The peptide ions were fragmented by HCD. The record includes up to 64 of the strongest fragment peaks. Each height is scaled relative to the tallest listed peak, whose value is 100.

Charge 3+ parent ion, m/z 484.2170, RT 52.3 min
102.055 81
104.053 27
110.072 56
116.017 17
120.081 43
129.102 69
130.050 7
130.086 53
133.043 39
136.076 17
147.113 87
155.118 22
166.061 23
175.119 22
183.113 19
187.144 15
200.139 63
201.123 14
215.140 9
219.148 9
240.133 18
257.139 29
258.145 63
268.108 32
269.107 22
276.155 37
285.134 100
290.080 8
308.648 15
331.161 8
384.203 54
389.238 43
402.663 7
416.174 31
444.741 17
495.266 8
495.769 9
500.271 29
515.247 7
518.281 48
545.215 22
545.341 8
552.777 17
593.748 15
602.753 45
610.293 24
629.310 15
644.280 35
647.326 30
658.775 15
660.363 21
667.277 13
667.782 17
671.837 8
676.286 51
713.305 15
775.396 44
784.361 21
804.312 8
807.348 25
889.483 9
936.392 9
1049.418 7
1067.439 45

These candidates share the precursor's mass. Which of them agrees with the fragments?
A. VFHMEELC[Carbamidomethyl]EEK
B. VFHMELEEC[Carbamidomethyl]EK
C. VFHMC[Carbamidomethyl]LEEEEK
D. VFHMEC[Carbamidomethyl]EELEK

Answer: D

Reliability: confident, 99%
Fragment annotation: 102.055: Imm-E; 104.053: Imm-M; 110.072: Imm-H; 120.081: Imm-F; 129.102: y1-18; 130.086: y1-17; 133.043: Imm-C(cam); 147.113: y1; 219.148: a2; 257.139: int FH-28; 258.145: y2-18; 269.107: int HM; 276.155: y2; 285.134: int FH; 290.080: int EC[Carbamidomethyl]; 384.203: b3; 389.238: y3; 402.663: b6(2+); 416.174: int FHM; 500.271: y4-18; 515.247: b4; 518.281: y4; 545.215: int FHME; 593.748: y9-18(2+); 602.753: y9(2+); 629.310: y5-18; 644.280: b5; 647.326: y5; 667.277: y10-18(2+); 667.782: y10-17(2+); 676.286: y10(2+); 804.312: b6; 807.348: y6; 936.392: y7; 1049.418: y8-18; 1067.439: y8